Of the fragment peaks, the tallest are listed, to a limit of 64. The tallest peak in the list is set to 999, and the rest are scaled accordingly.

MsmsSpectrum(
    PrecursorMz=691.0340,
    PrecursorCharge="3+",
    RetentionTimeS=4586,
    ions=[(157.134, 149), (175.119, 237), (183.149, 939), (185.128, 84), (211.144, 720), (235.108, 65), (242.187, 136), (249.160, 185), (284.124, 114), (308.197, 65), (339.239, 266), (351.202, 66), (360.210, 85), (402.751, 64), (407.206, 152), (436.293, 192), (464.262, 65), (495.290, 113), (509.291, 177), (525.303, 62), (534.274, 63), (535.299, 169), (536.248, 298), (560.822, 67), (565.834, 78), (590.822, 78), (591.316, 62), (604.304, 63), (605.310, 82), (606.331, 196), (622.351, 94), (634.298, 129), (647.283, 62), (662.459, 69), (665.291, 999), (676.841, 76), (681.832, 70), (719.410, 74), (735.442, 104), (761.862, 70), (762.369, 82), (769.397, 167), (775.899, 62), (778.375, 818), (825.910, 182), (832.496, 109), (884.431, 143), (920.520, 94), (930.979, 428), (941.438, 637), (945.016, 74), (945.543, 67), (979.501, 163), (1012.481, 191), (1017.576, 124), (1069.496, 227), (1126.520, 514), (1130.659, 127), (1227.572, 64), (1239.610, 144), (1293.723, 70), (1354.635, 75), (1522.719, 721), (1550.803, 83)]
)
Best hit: LPPLKPADIGGAYIEETMR
Certainty: very high
Modifications: none
Calculated mass: 2070.0820 Da
Mass error: -0.9 ppm
Share of listed intensity explained: 74%
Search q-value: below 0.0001
Protein: CDP-glycerol:poly(Glycerophosphate) glycerophosphotransferase (Pden_5027, A1BC43)
Protein positions: 812-830
Species: Paracoccus denitrificans
Measured neutral mass: 2070.080 Da
Order taken from the database: P6-A7, T17-M18
Peak identities:
  175.119 y(1)
  183.149 a(2)
  211.144 b(2)
  235.108 int. AY
  242.187 int. LK
  284.124 int. PAD
  308.197 b(3)
  339.239 int. PLK
  407.206 y(3)
  436.293 int. PPLK
  536.248 y(4)
  565.834 b(12)++
  622.351 int. PLKPAD
  647.283 y(5)-H2O
  665.291 y(5)
  761.862 y(14)++
  762.369 y(14)++ M+1
  778.375 y(6)
  825.910 y(15)++
  832.496 b(8)
  930.979 y(17)++
  941.438 y(7)
  979.501 y(18)++
  1012.481 y(8)
  1069.496 y(9)
  1126.520 y(10)
  1130.659 b(12)
  1239.610 y(11)
  1293.723 b(13)
  1354.635 y(12)
  1522.719 y(14)

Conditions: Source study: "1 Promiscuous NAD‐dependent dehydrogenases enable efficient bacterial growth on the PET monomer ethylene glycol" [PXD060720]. The sample was taken from Paracoccus denitrificans SD1. Recorded for this sample: material: cells. Proteins were digested with trypsin. Fragmentation: HCD; instrument: Orbitrap Exploris 480.